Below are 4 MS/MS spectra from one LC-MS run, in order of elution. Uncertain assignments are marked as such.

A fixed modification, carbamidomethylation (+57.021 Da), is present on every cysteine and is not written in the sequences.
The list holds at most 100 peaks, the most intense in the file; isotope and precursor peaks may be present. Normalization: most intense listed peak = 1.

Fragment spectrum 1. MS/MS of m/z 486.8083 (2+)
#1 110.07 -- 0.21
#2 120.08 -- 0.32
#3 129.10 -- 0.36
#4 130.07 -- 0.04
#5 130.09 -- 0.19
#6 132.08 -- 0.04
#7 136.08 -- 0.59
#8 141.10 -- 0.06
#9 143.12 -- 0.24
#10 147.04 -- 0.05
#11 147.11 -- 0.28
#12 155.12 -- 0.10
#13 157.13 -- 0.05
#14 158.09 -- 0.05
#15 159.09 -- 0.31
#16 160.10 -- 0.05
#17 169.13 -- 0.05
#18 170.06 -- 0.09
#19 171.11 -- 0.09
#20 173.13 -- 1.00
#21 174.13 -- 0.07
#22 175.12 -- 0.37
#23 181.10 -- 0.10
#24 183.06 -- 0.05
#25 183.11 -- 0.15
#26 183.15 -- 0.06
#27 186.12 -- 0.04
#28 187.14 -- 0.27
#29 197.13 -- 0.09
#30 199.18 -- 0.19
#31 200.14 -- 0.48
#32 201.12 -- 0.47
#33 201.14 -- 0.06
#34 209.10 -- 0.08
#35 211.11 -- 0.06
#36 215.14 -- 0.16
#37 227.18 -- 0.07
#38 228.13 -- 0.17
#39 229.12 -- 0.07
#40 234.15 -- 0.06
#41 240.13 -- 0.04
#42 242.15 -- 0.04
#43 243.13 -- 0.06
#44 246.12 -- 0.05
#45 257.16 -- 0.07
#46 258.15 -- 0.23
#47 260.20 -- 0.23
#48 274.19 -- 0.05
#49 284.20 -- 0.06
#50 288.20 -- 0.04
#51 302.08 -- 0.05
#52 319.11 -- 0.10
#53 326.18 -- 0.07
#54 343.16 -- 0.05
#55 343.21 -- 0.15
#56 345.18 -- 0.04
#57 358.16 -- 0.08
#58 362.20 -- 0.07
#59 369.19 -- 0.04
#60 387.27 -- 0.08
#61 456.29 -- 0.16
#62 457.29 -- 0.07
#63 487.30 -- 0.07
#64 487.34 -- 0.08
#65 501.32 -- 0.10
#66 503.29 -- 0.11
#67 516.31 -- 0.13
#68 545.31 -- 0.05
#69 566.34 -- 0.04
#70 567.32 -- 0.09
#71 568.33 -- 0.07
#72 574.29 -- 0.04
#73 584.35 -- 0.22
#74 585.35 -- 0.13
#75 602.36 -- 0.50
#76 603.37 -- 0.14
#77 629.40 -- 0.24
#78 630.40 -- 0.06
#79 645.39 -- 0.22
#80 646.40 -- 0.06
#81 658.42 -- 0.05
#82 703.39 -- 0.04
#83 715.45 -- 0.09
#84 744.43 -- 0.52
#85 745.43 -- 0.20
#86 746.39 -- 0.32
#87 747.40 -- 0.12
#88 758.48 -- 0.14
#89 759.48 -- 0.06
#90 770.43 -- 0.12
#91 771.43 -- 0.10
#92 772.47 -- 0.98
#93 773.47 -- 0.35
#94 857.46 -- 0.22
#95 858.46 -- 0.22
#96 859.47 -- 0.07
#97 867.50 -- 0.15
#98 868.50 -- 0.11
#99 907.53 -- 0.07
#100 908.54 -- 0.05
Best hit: LTLGLIQSK
Match confidence: about even
Not ruled out: LTIGLIQSK (less likely)
Fragment assignments for the leading candidate: {"129.10": "y1-H2O+", "130.09": "y1-NH3+", "147.11": "y1+", "187.14": "a2+", "197.13": "b2-H2O+", "215.14": "b2+", "234.15": "y2+", "345.18": "y3-NH3+", "362.20": "y3+", "645.39": "y6+", "646.40": "y6+ isotope", "758.48": "y7+", "759.48": "y7+ isotope"}

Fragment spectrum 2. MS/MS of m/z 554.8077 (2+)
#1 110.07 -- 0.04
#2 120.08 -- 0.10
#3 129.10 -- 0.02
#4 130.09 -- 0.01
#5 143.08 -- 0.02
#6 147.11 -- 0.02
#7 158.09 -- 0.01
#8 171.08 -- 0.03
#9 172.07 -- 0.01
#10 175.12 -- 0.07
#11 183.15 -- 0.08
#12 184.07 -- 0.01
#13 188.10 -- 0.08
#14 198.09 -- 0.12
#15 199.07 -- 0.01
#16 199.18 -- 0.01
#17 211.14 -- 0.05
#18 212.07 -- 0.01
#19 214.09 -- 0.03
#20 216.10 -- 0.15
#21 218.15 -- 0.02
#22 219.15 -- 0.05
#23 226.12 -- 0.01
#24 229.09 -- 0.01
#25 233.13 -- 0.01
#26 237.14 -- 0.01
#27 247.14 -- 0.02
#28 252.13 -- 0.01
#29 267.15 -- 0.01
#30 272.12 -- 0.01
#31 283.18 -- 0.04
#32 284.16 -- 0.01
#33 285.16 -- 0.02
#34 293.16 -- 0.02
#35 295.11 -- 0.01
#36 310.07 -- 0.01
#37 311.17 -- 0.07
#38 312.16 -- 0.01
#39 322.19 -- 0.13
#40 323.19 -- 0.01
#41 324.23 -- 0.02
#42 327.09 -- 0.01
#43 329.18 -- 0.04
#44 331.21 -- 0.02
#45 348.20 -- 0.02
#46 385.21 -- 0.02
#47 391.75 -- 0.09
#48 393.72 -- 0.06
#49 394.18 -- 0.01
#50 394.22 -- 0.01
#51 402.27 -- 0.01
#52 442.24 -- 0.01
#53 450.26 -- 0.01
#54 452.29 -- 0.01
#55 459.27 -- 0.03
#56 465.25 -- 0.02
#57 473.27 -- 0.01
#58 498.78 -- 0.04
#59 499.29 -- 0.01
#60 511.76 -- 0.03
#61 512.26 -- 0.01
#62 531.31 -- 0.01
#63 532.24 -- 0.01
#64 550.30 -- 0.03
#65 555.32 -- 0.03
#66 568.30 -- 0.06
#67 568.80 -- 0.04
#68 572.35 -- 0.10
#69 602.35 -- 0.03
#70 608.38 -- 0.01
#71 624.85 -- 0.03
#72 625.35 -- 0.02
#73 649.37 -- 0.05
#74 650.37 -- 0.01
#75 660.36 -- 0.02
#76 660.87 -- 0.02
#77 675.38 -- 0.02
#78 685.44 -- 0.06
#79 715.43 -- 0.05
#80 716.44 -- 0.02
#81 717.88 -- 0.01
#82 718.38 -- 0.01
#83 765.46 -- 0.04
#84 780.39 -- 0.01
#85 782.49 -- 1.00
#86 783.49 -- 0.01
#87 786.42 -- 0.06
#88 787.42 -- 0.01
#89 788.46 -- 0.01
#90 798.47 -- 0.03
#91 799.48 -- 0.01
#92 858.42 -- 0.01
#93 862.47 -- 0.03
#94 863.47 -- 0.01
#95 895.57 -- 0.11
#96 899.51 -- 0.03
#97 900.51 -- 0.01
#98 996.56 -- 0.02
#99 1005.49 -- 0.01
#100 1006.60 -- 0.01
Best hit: VFM[Oxidation]LAEAIAK
Match confidence: highly likely
Chemical formula: C51H85N11O14S
Monoisotopic mass: 1107.5998 Da
Precursor error: +0.9 ppm
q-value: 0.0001
From protein: AAA domain-containing protein (GQ588_02575, A0A857DFM6)
Taxon: Dehalobacter restrictus
Fragment assignments: {"120.08": "imm F", "129.10": "y1-H2O+", "130.09": "y1-NH3+", "147.11": "y1+", "218.15": "y2+", "219.15": "a2+", "247.14": "b2+", "394.18": "b3+", "402.27": "y4+", "531.31": "y5+", "602.35": "y6+", "715.43": "y7+", "716.44": "y7+ isotope", "798.47": "y8-CH4SO+", "799.48": "y8-CH4SO+ isotope", "862.47": "y8+", "863.47": "y8+ isotope"}

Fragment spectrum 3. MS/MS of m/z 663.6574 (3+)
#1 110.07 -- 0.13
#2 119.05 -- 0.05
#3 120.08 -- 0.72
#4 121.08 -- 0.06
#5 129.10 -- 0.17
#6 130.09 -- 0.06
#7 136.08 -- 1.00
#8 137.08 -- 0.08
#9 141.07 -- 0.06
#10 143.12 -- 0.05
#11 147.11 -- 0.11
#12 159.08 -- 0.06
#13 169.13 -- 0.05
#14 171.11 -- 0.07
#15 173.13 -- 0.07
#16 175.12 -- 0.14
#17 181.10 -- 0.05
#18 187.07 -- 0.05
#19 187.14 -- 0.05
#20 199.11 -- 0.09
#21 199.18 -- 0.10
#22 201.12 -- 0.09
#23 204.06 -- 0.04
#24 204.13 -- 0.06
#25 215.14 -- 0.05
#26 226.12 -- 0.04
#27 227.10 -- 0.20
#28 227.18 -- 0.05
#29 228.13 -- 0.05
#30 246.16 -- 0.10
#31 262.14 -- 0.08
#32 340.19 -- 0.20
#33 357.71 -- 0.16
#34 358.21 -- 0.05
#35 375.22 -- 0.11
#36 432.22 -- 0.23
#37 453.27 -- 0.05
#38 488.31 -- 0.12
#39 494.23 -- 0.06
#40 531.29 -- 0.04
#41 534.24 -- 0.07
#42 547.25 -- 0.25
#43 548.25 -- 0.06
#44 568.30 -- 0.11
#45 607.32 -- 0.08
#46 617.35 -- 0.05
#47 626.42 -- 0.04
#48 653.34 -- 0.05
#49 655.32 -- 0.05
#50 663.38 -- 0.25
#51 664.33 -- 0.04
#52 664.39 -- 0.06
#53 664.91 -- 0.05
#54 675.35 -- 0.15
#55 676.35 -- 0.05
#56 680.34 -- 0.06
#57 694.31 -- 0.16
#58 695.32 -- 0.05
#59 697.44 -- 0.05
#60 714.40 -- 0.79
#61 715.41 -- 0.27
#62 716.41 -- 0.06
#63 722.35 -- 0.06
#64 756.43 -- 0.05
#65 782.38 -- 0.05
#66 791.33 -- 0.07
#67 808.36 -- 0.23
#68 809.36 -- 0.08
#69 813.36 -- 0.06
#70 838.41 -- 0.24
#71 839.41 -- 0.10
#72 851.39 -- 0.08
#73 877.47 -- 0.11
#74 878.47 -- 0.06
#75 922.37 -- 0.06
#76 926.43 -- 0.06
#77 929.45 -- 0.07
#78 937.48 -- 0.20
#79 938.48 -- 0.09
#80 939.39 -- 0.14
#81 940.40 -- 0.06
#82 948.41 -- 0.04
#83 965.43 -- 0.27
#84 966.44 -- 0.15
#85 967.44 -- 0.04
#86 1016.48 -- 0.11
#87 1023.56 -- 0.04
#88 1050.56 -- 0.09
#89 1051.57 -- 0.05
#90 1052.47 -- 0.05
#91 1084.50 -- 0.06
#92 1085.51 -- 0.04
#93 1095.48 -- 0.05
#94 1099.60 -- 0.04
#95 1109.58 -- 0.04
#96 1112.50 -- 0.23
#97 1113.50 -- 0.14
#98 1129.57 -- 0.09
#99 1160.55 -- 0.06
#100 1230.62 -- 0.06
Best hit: GEGLHIDENFYPEILDK
Match confidence: almost certain
Chemical formula: C90H133N21O30
Monoisotopic mass: 1987.9527 Da
Precursor error: -1.2 ppm
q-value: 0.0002
From protein: Phenylacetate-coenzyme A ligase (GQ588_11140, A0A857DII4)
Taxon: Dehalobacter restrictus
Fragment assignments: {"110.07": "imm H", "120.08": "imm F", "121.08": "imm F isotope", "129.10": "y1-H2O+", "130.09": "y1-NH3+", "136.08": "imm Y", "137.08": "imm Y isotope", "143.12": "int GL-CO", "147.11": "y1+", "159.08": "a2+", "171.11": "int GL", "187.07": "b2+", "199.11": "int PE-CO", "199.18": "int IL-CO", "227.10": "int PE", "227.18": "int IL", "262.14": "y2+", "340.19": "int PEI", "357.71": "y6++", "358.21": "y6++ isotope", "375.22": "y3+", "453.27": "int PEIL", "488.31": "y4+", "494.23": "b5+", "568.30": "int PEILD", "607.32": "b6+", "617.35": "y5+", "714.40": "y6+", "715.41": "y6+ isotope", "716.41": "y6+ 2nd isotope", "722.35": "b7+", "851.39": "b8+", "877.47": "y7+", "878.47": "y7+ isotope", "948.41": "b9-NH3+", "965.43": "b9+", "966.44": "b9+ isotope", "967.44": "b9+ 2nd isotope", "1084.50": "a10+", "1085.51": "a10+ isotope", "1095.48": "b10-NH3+", "1112.50": "b10+", "1113.50": "b10+ isotope"}

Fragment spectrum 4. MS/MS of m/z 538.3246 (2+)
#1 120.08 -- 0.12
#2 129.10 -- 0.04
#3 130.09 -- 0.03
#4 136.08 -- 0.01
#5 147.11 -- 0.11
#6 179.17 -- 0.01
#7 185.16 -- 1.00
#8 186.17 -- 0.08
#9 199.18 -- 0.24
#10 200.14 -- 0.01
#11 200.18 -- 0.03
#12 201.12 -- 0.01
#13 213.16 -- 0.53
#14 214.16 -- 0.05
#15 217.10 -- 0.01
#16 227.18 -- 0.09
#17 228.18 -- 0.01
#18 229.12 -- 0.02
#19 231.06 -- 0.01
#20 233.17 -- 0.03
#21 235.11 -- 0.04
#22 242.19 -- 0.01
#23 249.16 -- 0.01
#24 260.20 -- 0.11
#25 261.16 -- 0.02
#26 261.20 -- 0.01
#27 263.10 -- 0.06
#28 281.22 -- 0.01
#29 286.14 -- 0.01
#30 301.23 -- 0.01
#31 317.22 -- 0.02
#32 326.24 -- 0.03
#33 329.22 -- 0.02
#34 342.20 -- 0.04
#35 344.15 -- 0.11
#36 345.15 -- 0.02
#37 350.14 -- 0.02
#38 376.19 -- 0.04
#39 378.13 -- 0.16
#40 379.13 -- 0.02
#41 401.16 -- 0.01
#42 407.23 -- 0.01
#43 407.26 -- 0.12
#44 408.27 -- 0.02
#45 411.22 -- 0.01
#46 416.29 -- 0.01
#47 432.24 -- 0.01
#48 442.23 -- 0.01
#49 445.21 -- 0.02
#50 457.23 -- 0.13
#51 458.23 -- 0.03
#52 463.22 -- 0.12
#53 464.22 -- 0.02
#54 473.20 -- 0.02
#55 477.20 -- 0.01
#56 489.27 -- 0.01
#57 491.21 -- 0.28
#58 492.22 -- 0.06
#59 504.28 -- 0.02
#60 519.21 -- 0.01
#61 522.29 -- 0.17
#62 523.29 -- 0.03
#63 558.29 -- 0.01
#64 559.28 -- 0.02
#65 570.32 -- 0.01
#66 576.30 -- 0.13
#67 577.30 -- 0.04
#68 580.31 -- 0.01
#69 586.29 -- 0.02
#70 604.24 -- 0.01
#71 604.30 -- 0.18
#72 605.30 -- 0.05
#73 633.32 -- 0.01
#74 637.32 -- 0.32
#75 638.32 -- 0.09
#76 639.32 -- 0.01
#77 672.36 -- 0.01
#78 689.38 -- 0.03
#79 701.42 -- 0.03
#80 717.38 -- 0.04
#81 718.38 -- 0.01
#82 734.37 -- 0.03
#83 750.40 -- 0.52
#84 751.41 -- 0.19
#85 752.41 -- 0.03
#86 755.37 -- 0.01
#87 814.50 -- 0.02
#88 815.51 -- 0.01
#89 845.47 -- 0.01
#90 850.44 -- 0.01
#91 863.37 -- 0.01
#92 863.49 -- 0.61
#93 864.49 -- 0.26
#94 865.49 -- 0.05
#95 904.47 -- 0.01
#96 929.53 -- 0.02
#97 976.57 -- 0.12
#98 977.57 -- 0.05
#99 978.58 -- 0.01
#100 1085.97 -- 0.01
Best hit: VLIIDDFIK
Match confidence: almost certain
Chemical formula: C52H86N10O14
Monoisotopic mass: 1074.6325 Da
Precursor error: +2.0 ppm
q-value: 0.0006
From protein: Pur operon repressor (purR, A0A857DEY4)
Taxon: Dehalobacter restrictus
Fragment assignments: {"120.08": "imm F", "129.10": "y1-H2O+", "130.09": "y1-NH3+", "147.11": "y1+", "185.16": "a2+", "186.17": "a2+ isotope", "199.18": "int LI-CO", "200.18": "int LI-CO isotope", "201.12": "int ID-CO", "213.16": "b2+", "214.16": "b2+ isotope", "227.18": "int LI", "228.18": "int LI isotope", "229.12": "int ID", "231.06": "int DD", "233.17": "int FI-CO", "235.11": "int DF-CO", "242.19": "y2-H2O+", "260.20": "y2+", "261.16": "int FI", "261.20": "y2+ isotope", "263.10": "int DF", "326.24": "b3+", "342.20": "int IID", "344.15": "int IDD", "345.15": "int IDD isotope", "376.19": "int DFI", "378.13": "int DDF", "379.13": "int DDF isotope", "407.26": "y3+", "408.27": "y3+ isotope", "432.24": "y7++", "457.23": "int IIDD", "458.23": "int IIDD isotope", "491.21": "int IDDF", "492.22": "int IDDF isotope", "504.28": "y4-H2O+", "522.29": "y4+", "523.29": "y4+ isotope", "637.32": "y5+", "638.32": "y5+ isotope", "639.32": "y5+ 2nd isotope", "750.40": "y6+", "751.41": "y6+ isotope", "752.41": "y6+ 2nd isotope", "845.47": "y7-H2O+", "863.49": "y7+", "864.49": "y7+ isotope", "865.49": "y7+ 2nd isotope", "929.53": "b8+", "976.57": "y8+", "977.57": "y8+ isotope", "978.58": "y8+ 2nd isotope"}

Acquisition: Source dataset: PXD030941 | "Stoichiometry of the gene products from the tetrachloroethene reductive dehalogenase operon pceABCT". Species of origin: Dehalobacter restrictus. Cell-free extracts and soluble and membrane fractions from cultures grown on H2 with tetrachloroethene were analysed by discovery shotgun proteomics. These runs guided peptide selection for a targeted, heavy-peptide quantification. Digest: trypsin. The spectra come from Orbitrap Exploris 480, and fragmentation was by HCD.